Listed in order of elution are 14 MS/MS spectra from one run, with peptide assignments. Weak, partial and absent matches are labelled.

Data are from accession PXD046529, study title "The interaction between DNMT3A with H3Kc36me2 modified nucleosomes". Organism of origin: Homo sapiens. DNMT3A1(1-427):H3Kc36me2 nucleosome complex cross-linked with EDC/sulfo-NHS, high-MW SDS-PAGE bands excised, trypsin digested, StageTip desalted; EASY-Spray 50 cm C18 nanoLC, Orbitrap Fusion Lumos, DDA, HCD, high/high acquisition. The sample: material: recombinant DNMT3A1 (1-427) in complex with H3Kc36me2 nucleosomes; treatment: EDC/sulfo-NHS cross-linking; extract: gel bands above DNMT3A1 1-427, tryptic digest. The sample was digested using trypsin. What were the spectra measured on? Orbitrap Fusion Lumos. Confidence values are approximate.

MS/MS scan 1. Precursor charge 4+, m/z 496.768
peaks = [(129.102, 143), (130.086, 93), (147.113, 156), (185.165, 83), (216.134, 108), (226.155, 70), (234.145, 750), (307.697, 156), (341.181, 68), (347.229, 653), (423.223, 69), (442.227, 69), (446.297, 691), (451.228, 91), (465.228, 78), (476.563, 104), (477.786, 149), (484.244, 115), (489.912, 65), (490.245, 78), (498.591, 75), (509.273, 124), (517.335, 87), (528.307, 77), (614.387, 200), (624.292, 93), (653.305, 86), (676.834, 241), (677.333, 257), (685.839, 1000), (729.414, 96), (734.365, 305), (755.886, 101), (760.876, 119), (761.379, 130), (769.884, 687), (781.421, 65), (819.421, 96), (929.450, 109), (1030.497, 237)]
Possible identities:
- KHPPVE[-18.0106]SGDTPKDPAVISK (prob. 0.30)
- KHPPVESGD[-18.0106]TPKDPAVISK (prob. 0.25)
- KHPPVES[-18.0106]GDTPKDPAVISK (prob. 0.25)
The peaks do not settle the modification site.
Assigned peaks, assuming the first:
129.102,y1-H2O
130.086,y1-NH3
147.113,y1
216.134,y2-H2O
226.155,int(PK)
234.145,y2
307.697,y6 2+
341.181,int(PKD)
347.229,y3
442.227,int(DTPK)
446.297,y4
465.228,b9 2+
477.786,y9 2+
489.912,b14 3+
490.245,b14 3+ iso1
509.273,int(PKDPA)
517.335,y5
528.307,y10 2+
614.387,y6
676.834,b13-H2O 2+
677.333,b13-H2O 2+ iso1
685.839,b13 2+
729.414,y7
734.365,b14 2+
760.876,b15-H2O 2+
761.379,b15-H2O 2+ iso1
769.884,b15 2+
819.421,b16 2+
929.450,b9
1030.497,b10

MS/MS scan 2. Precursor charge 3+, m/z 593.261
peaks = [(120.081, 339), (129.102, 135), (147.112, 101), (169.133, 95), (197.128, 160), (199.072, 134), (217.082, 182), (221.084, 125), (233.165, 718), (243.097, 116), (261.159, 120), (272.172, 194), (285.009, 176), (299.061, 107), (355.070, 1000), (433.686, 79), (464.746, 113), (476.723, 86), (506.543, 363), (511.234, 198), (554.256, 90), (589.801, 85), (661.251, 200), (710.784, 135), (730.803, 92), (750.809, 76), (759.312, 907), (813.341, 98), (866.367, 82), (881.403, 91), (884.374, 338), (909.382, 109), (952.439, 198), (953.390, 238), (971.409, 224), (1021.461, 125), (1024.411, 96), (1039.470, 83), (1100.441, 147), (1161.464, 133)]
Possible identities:
- LFPVC[+57.0215]HDSD[+57.0215]ESDTAK (prob. 0.25)
- LFPVC[+57.0215]HDSDE[+57.0215]SDTAK (prob. 0.25)
- LFPVC[+57.0215]HDSDESD[+57.0215]TAK (prob. 0.25)
The peaks do not settle the modification site.
Assigned peaks, assuming the first:
120.081,immonium F
129.102,y1-H2O
147.112,y1
233.165,a2
261.159,b2
506.543,y13 3+
661.251,y11 2+
710.784,y12 2+
759.312,y13 2+
909.382,y8
1024.411,y9
1161.464,y10

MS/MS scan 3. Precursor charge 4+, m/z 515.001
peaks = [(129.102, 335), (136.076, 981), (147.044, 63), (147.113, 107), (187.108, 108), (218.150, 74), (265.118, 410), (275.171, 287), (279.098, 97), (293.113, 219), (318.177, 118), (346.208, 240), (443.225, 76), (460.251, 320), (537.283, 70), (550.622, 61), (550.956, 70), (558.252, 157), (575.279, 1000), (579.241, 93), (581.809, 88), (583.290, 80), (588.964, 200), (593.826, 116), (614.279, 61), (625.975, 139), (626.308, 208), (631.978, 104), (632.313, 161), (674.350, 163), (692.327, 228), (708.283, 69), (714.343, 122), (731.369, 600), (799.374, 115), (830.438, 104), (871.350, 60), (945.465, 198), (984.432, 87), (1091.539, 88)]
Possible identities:
- YEN[+0.9840]GKYDIKDVGVDNAGAK (prob. 0.90)
Modifications: deamidation on N3
Molecular formula: C89H137N23O33
Calculated monoisotopic mass: 2055.9749 Da
Assigned peaks:
129.102,y1-H2O
136.076,immonium Y
147.113,y1
218.150,y2
265.118,a2
275.171,y3
279.098,int(YD)
293.113,b2
346.208,y4
443.225,y5-NH3
460.251,y5
537.283,y11 2+
550.622,y16 3+
550.956,y16 3+ iso1
558.252,y6-NH3
575.279,y6
588.964,y17 3+
593.826,y12 2+
614.279,b10 2+
631.978,y18 3+
632.313,y18 3+ iso1
674.350,y7
692.327,b12 2+
714.343,y8-NH3
731.369,y8
799.374,b14 2+
830.438,y9
871.350,b7
945.465,y10
984.432,b8

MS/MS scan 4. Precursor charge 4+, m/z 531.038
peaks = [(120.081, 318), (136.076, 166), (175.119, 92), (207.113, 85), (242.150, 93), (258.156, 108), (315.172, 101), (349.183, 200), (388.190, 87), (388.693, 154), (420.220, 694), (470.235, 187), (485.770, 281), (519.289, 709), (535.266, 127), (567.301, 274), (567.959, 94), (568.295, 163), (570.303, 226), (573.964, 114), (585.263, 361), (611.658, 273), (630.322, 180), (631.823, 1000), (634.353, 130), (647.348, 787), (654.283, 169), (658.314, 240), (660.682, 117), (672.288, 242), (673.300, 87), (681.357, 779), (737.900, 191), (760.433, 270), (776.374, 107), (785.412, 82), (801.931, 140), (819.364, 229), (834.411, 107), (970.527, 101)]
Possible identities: not identified

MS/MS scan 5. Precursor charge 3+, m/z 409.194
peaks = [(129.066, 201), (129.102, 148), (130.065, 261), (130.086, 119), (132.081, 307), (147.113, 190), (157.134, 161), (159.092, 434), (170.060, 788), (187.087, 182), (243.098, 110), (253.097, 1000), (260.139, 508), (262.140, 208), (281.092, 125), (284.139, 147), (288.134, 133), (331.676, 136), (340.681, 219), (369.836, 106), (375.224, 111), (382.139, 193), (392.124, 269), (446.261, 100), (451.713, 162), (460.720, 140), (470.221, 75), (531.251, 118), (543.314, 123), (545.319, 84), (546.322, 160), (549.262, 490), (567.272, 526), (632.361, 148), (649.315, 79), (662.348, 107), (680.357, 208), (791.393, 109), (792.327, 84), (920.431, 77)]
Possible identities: unknown

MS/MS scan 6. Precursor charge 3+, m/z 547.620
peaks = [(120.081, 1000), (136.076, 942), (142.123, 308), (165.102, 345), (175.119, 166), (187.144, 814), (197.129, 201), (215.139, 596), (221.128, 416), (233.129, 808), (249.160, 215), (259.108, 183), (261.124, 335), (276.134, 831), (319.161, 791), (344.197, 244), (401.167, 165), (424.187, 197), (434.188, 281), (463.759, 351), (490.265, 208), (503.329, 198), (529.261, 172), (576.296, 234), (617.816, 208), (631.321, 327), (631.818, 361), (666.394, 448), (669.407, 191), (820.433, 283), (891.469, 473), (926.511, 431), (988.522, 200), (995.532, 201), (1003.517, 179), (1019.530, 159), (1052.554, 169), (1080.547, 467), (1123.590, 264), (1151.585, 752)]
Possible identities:
- LTFQAGD[-18.0106]PYYISKR (prob. 0.90)
Modifications: dehydration on D7
Molecular formula: C77H113N19O21
Calculated monoisotopic mass: 1639.8358 Da
Assigned peaks:
120.081,immonium F
136.076,immonium Y
175.119,y1
187.144,a2
197.129,b2-H2O
215.139,b2
233.129,int(PY-CO)
261.124,int(PY)
276.134,int(FQ)
344.197,b3-H2O
424.187,int(PYY)
463.759,y7 2+
490.265,b4
503.329,y4
576.296,y10 2+
631.321,y11-H2O 2+
631.818,y11-NH3 2+
666.394,y5
926.511,y7
1080.547,y9
1151.585,y10

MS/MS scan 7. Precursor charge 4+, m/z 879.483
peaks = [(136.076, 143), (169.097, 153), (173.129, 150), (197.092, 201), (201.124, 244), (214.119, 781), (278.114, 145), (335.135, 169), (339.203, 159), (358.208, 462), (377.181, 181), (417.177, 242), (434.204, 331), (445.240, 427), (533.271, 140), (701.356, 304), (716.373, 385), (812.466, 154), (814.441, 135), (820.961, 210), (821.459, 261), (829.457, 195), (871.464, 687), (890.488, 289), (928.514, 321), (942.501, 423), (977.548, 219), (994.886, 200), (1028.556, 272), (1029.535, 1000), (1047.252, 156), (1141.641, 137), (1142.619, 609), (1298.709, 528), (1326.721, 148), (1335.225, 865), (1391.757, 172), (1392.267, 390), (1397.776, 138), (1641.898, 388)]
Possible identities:
- VNYGVTVLPTFK[+57.0215]GQPSKPFVGVLSAGINAASPNK (prob. 0.65)
- VNYGVTVLPTFKGQPSK[+57.0215]PFVGVLSAGINAASPNK (prob. 0.05)
The peaks do not settle the modification site.
Assigned peaks, assuming the first:
136.076,immonium Y
173.129,int(VT-CO)
197.092,b2-NH3
201.124,int(VT)
214.119,b2
278.114,int(NY)
335.135,int(NYG)
358.208,y3
377.181,b3
417.177,b4-NH3
434.204,b4
445.240,y4
533.271,b5
701.356,y7
716.373,int(PTFK[+57.0215]GQ)
814.441,y8
821.459,y17 2+
871.464,y9
890.488,y26 3+
928.514,b17-H2O 2+
942.501,y10
977.548,y20 2+
994.886,y29 3+
1029.535,y11
1142.619,y12
1298.709,y14
1326.721,y26-NH3 2+
1335.225,y26 2+
1391.757,y27 2+
1392.267,y27 2+ iso1
1397.776,y15
1641.898,y17

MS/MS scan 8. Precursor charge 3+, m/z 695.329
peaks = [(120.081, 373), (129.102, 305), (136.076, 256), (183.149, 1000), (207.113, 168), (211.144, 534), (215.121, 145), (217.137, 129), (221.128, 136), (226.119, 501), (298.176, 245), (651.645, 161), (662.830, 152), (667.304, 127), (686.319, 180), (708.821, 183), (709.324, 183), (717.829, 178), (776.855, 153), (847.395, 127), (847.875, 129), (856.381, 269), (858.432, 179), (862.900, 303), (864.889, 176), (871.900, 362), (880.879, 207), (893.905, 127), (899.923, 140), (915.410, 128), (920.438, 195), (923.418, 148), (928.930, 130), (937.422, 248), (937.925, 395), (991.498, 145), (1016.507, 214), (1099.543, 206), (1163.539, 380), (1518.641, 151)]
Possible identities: no reliable match

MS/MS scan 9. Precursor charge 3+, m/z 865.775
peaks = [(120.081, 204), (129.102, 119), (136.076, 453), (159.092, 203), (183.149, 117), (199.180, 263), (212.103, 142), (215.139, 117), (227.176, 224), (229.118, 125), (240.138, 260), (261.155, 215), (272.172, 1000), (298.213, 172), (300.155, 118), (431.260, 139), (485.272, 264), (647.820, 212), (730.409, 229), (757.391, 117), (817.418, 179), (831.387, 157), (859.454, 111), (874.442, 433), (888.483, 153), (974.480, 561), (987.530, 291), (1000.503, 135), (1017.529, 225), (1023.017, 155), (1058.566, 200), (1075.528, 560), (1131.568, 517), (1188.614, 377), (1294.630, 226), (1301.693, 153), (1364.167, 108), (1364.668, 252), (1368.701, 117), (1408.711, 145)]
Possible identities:
- E[+57.0215]LAKEFLENYLLTDEGLEAVNK (prob. 0.40)
- [+57.0215]-ELAKEFLENYLLTDEGLEAVNK (prob. 0.15)
- ELAK[+57.0215]EFLENYLLTDEGLEAVNK (prob. 0.10)
The peaks do not settle the modification site.
Assigned peaks, assuming the first:
120.081,immonium F
129.102,y1-H2O
136.076,immonium Y
199.180,int(LL-CO)
215.139,int(LT)
227.176,int(LL)
261.155,y2
300.155,b2
431.260,y4
647.820,b10 2+
730.409,y7
757.391,b6-H2O
859.454,y8
888.483,b7
974.480,y9
1000.503,b8-NH3
1017.529,b8
1075.528,y10
1131.568,b9
1188.614,y11
1294.630,b10
1301.693,y12

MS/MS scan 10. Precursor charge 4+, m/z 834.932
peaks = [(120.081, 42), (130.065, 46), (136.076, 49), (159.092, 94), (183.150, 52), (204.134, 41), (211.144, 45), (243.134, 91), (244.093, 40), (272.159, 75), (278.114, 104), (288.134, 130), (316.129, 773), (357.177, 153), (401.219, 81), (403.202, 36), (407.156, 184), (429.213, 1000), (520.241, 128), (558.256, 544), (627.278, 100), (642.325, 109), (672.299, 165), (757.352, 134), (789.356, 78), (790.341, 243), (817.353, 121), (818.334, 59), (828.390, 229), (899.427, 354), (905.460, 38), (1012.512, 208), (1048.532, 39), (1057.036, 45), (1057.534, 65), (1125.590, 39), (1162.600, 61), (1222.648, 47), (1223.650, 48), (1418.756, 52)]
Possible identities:
- AKGKSALMFNLQEPYFTWPLIAADGGYAFK isolated at M+2 (prob. 0.90)
Modifications: none
Molecular formula: C159H232N36O41S
Calculated monoisotopic mass: 3333.6896 Da
Assigned peaks:
120.081,b3-H2O 2+
136.076,immonium Y
159.092,immonium W
244.093,int(ADG)
272.159,int(SAL)
278.114,int(GGY)
403.202,int(SALM)
642.325,y6
757.352,y7
828.390,y8
899.427,y9
1012.512,y10
1057.036,b18 2+
1057.534,b18 2+ iso1
1125.590,y11
1222.648,y12
1223.650,y12 iso1
1418.756,b13

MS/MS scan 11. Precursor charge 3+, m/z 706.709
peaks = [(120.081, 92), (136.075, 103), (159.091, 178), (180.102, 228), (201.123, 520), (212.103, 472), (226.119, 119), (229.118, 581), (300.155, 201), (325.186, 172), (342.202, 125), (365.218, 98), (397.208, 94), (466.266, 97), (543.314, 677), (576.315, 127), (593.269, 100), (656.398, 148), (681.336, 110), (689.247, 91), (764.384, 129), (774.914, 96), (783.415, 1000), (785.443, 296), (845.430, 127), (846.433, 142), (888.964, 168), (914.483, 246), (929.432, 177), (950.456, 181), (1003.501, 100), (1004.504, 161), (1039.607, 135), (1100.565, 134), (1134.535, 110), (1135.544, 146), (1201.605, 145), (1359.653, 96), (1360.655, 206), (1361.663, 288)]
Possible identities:
- DLLPNPPK[+42.0106]TWEEIPALDK (prob. 0.80)
Assigned peaks:
159.091,immonium W
201.123,a2
212.103,int(PN)
229.118,b2
300.155,int(ALD)
325.186,int(LPN)
342.202,b3
365.218,int(PPK[+42.0106])
397.208,int(PALD)
466.266,int(PPK[+42.0106]T)
543.314,y5
576.315,int(PNPPK[+42.0106])
656.398,y6
783.415,y13 2+
785.443,y7
888.964,y15 2+
914.483,y8
1100.565,y9
1201.605,y10

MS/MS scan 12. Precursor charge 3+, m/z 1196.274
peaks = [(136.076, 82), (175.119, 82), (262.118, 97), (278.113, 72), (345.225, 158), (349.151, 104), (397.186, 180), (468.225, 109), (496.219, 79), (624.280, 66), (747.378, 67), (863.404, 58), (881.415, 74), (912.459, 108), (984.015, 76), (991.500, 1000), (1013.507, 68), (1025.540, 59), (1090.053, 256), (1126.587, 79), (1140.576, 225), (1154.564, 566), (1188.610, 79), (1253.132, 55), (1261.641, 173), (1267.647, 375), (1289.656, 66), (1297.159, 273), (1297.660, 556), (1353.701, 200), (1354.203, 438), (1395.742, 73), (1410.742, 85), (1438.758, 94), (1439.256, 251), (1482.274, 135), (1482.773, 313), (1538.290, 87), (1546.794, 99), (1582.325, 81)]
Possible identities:
- FGGYAQSGLLAEITPDKAFQD[-18.0106]KLYPFTWDAVR (prob. 0.75)
- FGGYAQSGLLAEITPD[-18.0106]KAFQDKLYPFTWDAVR (prob. 0.05)
The peaks do not settle the modification site.
Assigned peaks, assuming the first:
136.076,immonium Y
175.119,y1
262.118,b3
278.113,int(GGY)
345.225,y3
349.151,int(GGYA)
468.225,a5
496.219,b5
624.280,b6
747.378,y6
863.404,b9-H2O
881.415,b9
991.500,y8
1090.053,y18 2+
1140.576,y19 2+
1154.564,y9
1188.610,y20-NH3 2+
1253.132,y21-NH3 2+
1261.641,y21 2+
1267.647,y10
1289.656,b13-H2O
1297.159,y22 2+
1297.660,y22 2+ iso1
1353.701,y23 2+
1354.203,y23 2+ iso1
1395.742,y11
1438.758,y25 2+
1439.256,y25 2+ iso1
1482.274,y26 2+
1482.773,y26 2+ iso1

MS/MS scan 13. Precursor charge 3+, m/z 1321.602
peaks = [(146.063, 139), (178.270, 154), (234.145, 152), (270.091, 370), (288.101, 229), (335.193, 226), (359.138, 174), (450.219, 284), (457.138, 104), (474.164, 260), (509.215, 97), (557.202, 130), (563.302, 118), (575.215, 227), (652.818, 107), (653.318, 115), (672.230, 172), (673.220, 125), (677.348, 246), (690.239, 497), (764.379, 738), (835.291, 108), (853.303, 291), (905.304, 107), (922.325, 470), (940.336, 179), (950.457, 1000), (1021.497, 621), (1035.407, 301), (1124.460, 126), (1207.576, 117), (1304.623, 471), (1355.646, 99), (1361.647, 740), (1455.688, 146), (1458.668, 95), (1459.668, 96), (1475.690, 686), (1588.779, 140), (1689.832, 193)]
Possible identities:
- [+42.0106]-MNADTDYSIAEAAFNKGETAMTINGPWAWSNIDTSK (prob. 0.99)
Modifications: acetylation on the N-terminus
Molecular formula: C172H256N44O60S2
Calculated monoisotopic mass: 3961.7775 Da
Assigned peaks:
146.063,a1
234.145,y2
270.091,b2-H2O
288.101,b2
335.193,y3
359.138,b3
450.219,y4
457.138,b4-NH3
474.164,b4
557.202,b5-H2O
563.302,y5
575.215,b5
652.818,y11 2+
653.318,y11 2+ iso1
672.230,b6-H2O
673.220,b6-NH3
677.348,y6
690.239,b6
764.379,y7
835.291,b7-H2O
853.303,b7
922.325,b8-H2O
940.336,b8
950.457,y8
1021.497,y9
1035.407,b9-H2O
1124.460,b10
1207.576,y10
1304.623,y11
1355.646,y25 2+
1361.647,y12
1455.688,y27 2+
1458.668,y13-NH3
1459.668,y13-NH3 iso1
1475.690,y13
1588.779,y14
1689.832,y15

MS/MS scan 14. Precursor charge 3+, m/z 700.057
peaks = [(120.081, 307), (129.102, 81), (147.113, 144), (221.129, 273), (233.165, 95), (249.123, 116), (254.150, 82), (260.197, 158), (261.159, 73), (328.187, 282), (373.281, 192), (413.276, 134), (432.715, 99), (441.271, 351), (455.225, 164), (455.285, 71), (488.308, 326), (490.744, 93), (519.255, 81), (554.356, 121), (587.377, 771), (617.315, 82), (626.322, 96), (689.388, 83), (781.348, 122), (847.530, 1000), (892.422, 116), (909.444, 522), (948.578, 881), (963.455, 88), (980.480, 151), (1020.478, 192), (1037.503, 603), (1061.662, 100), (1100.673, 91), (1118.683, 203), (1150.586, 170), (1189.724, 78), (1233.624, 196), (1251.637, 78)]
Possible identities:
- DVGVD[-18.0106]NAGAKAGLTFLVDLIK (prob. 0.40)
- D[-18.0106]VGVDNAGAKAGLTFLVDLIK (prob. 0.40)
The peaks do not settle the modification site.
Assigned peaks, assuming the first:
120.081,immonium F
129.102,y1-H2O
147.113,y1
221.129,int(TF-CO)
233.165,int(FL-CO)
249.123,int(TF)
260.197,y2
261.159,int(FL)
328.187,int(LVD)
373.281,y3
441.271,int(LVDL)
455.225,b10 2+
488.308,y4
490.744,b11 2+
519.255,b12 2+
587.377,y5
617.315,b14-H2O 2+
626.322,b14 2+
781.348,b9
847.530,y7
892.422,b10-NH3
909.444,b10
948.578,y8
963.455,b11-NH3
980.480,b11
1020.478,b12-NH3
1037.503,b12
1061.662,y9
1100.673,y10-H2O
1118.683,y10
1150.586,b13
1189.724,y11
1233.624,b14-H2O
1251.637,b14